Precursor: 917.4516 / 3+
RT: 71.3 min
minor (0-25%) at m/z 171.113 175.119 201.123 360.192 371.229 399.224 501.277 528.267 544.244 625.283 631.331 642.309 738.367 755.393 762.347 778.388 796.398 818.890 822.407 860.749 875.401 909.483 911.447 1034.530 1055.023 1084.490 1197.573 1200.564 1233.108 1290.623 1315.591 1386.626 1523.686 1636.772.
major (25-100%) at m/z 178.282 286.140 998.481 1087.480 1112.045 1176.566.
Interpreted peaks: 175.119 is y(1); 631.331 is y(5); 875.401 is y(7); 1087.480 is y(9); 544.244 is y(9)++; 1200.564 is y(10); 1315.591 is y(11); 1386.626 is y(12); 1523.686 is y(13); 762.347 is y(13)++; 1636.772 is y(14); 818.890 is y(14)++; 998.481 is y(17)++; 1055.023 is y(18)++; 1112.045 is y(19)++; 1176.566 is y(20)++; 1233.108 is y(21)++; 822.407 is y(21)+++; 1290.623 is y(22)++; 860.749 is y(22)+++; 171.113 is b(2); 286.140 is b(3); 399.224 is b(4); 528.267 is b(5); 642.309 is b(6); 755.393 is b(7); 625.283 is b(6)-NH3; 738.367 is b(7)-NH3; 371.229 is a(4); 911.447 is precursor-H2O+++; 360.192 is int. PYV
ID: GLDIENLPYVIHADIPDEDGYVHR (prob. 99%)
Mods: none
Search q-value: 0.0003
Protein match: Probable ATP-dependent RNA helicase YfmL (yfmL, O34750)
Organism: Bacillus subtilis
Measured neutral mass: 2749.333 Da
Order taken from the database: G1-L2, P8-V10, P16-D17, E18-D19, G20-H23

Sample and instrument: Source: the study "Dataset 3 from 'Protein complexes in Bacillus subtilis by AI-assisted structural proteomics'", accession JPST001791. The sample originates from Bacillus subtilis subsp. subtilis str. 168. Experimental condition: strain: 168; material: cells, soluble proteome; treatment: in-cell crosslinking with DSSO; extract: crosslinked peptides enriched by cation exchange and size exclusion chromatography. Digested with trypsin. Data were collected on Orbitrap Fusion Lumos.